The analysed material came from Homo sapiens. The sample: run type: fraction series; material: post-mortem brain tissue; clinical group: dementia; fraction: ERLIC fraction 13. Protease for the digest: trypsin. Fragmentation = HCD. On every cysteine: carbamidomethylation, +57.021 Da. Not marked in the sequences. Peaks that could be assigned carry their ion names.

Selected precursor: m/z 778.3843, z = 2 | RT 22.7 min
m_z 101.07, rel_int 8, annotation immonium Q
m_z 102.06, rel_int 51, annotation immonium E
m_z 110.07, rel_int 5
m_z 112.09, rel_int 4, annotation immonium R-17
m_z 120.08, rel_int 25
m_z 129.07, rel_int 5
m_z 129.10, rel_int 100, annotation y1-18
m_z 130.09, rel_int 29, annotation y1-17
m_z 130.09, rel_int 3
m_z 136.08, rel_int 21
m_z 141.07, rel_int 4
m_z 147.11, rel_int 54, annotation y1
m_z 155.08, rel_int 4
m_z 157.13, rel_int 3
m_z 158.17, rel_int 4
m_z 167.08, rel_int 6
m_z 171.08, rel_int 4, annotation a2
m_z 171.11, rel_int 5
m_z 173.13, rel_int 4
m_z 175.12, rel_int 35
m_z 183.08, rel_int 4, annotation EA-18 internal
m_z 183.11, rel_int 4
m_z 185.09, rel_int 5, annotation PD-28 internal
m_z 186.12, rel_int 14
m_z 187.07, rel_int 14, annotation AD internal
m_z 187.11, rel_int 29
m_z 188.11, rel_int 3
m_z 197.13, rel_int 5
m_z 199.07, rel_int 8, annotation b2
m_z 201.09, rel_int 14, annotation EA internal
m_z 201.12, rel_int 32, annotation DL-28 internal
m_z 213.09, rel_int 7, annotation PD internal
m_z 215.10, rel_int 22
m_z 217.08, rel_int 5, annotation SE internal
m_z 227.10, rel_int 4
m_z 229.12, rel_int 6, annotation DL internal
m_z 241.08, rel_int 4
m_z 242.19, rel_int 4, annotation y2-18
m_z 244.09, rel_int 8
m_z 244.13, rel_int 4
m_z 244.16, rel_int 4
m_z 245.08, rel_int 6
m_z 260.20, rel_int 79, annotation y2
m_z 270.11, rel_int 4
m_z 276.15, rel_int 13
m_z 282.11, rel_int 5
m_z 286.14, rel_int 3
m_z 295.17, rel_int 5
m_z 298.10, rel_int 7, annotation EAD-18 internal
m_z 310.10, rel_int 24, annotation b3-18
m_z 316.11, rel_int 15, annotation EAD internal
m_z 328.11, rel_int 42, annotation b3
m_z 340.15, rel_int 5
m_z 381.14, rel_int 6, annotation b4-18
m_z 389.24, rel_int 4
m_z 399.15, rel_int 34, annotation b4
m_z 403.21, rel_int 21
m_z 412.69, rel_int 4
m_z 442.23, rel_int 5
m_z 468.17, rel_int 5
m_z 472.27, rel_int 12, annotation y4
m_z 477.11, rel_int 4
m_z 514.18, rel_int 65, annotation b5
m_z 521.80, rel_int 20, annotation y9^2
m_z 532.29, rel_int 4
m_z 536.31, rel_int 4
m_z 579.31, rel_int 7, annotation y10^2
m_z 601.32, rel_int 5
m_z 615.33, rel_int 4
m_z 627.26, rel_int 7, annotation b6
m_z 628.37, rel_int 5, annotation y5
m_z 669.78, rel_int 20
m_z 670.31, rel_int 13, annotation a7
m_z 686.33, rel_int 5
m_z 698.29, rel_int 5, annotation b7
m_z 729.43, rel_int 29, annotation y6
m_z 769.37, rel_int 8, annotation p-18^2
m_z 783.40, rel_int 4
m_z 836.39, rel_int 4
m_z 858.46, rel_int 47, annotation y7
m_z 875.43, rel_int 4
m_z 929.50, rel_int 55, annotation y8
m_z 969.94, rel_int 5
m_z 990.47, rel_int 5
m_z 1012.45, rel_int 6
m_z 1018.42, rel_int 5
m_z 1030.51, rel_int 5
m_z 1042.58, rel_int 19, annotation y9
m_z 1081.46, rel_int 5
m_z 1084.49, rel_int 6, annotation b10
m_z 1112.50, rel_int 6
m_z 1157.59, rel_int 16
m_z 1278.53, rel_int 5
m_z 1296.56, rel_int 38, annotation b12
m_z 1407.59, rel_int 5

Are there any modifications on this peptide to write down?
Yes; cyclisation to pyroglutamate on the N-terminus.

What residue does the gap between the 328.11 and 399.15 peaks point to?
The residue mass of alanine (A) is 71.04, which matches the gap of 71.04.

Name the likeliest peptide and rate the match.
[Gln->pyro-Glu]-QSEADLAETRPDLK - confident, 99%

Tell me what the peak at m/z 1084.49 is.
m/z 1084.49 is identified as b10, representing the first 10 residues (QSEADLAETR), charge 1+.